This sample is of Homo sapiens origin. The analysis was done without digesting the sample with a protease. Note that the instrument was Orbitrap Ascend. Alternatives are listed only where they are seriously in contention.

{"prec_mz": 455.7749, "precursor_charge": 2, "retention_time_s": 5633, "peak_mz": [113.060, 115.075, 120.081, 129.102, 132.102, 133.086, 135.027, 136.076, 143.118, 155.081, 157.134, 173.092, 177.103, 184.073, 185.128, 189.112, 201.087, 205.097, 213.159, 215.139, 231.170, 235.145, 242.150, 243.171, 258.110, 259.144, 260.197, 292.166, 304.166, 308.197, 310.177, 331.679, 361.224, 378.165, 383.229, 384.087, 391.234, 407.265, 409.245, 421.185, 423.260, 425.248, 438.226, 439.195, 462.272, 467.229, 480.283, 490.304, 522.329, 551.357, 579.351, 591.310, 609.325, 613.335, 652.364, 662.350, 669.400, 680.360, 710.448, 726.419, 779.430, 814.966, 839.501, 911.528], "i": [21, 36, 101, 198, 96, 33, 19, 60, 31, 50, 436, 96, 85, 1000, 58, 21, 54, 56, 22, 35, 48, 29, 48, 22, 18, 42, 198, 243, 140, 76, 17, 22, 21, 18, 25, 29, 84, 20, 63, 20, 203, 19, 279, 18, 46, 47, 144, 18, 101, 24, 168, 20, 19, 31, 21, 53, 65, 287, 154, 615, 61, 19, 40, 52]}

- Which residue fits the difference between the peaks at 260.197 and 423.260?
  Delta = 163.063; match: tyrosine (Y) (residue mass 163.063).

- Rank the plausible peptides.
  ALGFVYKL
ID confidence: 98%

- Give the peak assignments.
  F immonium at 120.081; y(1)+ at 132.102; Y immonium at 136.076; a(2)+ at 157.134; b(2)+ at 185.128; b(3)+ at 242.150; y(2)-NH3+ at 243.171; y(2)+ at 260.197; int GFV at 304.166; int VYK at 391.234; y(3)+ at 423.260; int GFVY at 467.229; y(4)+ at 522.329; y(5)+ at 669.400; y(6)+ at 726.419; y(7)+ at 839.501

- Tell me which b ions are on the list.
  b2 and b3.